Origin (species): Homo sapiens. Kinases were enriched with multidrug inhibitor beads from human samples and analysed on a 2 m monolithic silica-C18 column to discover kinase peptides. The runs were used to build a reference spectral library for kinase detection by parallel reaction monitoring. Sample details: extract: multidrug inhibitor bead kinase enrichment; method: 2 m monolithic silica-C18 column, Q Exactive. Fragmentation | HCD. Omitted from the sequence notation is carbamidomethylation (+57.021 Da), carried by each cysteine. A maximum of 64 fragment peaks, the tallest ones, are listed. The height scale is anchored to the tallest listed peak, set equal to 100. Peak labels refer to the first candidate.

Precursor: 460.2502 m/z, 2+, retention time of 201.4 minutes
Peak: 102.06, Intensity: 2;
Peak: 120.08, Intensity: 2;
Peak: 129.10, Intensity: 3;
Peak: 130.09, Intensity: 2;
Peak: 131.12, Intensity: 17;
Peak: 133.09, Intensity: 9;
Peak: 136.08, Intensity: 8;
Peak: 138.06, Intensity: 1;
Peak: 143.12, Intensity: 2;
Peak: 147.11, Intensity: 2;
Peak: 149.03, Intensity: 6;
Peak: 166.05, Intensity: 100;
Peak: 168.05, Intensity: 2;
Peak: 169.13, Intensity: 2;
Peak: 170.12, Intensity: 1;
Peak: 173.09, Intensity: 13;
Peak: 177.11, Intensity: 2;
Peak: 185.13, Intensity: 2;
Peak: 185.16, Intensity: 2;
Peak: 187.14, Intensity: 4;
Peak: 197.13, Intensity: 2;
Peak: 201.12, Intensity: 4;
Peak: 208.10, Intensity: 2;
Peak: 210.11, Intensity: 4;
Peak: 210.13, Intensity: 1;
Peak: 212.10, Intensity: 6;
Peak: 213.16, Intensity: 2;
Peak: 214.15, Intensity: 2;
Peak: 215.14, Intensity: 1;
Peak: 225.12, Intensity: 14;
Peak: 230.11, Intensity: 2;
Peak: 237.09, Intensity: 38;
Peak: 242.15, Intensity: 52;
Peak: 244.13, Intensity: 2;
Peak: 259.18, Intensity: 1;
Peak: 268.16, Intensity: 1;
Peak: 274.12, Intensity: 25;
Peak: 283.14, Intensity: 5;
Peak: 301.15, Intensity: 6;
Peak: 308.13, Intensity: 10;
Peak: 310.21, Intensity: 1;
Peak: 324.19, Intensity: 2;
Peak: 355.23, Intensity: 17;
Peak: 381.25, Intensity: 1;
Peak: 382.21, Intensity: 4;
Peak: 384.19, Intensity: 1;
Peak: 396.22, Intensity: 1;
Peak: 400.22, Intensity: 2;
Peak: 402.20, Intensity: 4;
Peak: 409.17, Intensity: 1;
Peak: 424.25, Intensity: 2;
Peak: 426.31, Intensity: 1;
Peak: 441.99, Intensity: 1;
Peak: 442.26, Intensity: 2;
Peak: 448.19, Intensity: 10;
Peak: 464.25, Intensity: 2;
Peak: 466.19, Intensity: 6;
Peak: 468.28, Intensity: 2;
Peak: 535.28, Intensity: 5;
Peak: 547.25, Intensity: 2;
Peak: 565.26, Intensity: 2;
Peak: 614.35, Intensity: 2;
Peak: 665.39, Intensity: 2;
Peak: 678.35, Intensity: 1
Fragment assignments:
ion	m/z
y1	166.05
y2	237.09
y3	308.13
y4	409.17
y5	466.19
y6	565.26
y7	678.35
b2	242.15
b3	355.23
y1-CH4SO	102.06
y2-CH4SO	173.09
y3-CH4SO	244.13
y5-CH4SO	402.20
y5-H2O	448.19
y6-H2O	547.25
y7-CH4SO	614.35
b2-NH3	225.12
b7-H2O	665.39
a2	214.15
int. LV-CO	185.16
int. GTA-H2O	212.10
int. LV	213.16
int. GTA	230.11
int. GTAA	301.15
Call: LQLVGTAAM(+15.99)
Confidence in the match: near certain
Modifications: oxidation on M9; Theoretical neutral mass: 918.4845 Da; Share of listed intensity explained: 68%; Bond coverage: 7 of 8; Observed mass: 918.486 Da